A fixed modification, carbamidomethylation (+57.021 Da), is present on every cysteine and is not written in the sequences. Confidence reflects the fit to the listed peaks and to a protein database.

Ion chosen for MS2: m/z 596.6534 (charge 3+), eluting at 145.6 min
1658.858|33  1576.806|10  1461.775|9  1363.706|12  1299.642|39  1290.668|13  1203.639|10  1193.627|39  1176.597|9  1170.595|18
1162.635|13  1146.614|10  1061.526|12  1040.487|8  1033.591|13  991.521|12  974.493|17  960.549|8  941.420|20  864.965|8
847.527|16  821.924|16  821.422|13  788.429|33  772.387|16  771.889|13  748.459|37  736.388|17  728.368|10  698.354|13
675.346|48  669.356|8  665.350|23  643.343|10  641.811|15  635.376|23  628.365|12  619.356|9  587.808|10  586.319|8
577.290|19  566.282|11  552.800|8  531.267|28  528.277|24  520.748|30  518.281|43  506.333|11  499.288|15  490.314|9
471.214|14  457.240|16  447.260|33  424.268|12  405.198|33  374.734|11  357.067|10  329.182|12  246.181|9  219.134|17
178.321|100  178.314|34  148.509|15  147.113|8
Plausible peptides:
#1 VPDIGSGEGEVIELFVK (confidence 99%)
Theoretical neutral mass: 1786.9353 Da; Precursor mass error: +1.7 ppm; Bond coverage: 13 of 16; Stretches of unproven order: V1-D3, L14-F15
Fragment assignments:
1658.858|33[c16]  1576.806|10[z15+H]  1461.775|9[z14+H]  1363.706|12[y13]  1299.642|39[c13]  1290.668|13[z12]  1203.639|10[z11]  1193.627|39[none]  1176.597|9[none]  1170.595|18[c12]
1162.635|13[y10]  1146.614|10[z10]  1061.526|12[none]  1040.487|8[b11]  1033.591|13[y9]  991.521|12[none]  974.493|17[none]  960.549|8[z8]  941.420|20[b10]  864.965|8[none]
847.527|16[y7]  821.924|16[none]  821.422|13[none]  788.429|33[none]  772.387|16[c8]  771.889|13[none]  748.459|37[y6]  736.388|17[none]  728.368|10[none]  698.354|13[none]
675.346|48[none]  669.356|8[none]  665.350|23[none]  643.343|10[c7]  641.811|15[none]  635.376|23[y5]  628.365|12[none]  619.356|9[z5]  587.808|10[none]  586.319|8[c6]
577.290|19[none]  566.282|11[none]  552.800|8[none]  531.267|28[none]  528.277|24[none]  520.748|30[none]  518.281|43[none]  506.333|11[y4]  499.288|15[c5]  490.314|9[z4]
471.214|14[none]  457.240|16[none]  447.260|33[none]  424.268|12[y7++]  405.198|33[none]  374.734|11[y6++]  357.067|10[none]  329.182|12[c3]  246.181|9[y2]  219.134|17[none]
178.321|100[none]  178.314|34[none]  148.509|15[none]  147.113|8[y1]

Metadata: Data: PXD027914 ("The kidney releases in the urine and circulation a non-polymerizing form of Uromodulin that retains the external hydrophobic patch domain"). Recorded for this sample: organism: Homo sapiens; method: Orbitrap Fusion Lumos, trypsin digest, EThcD. Proteolysis was carried out with trypsin. Fragmentation method: EThcD.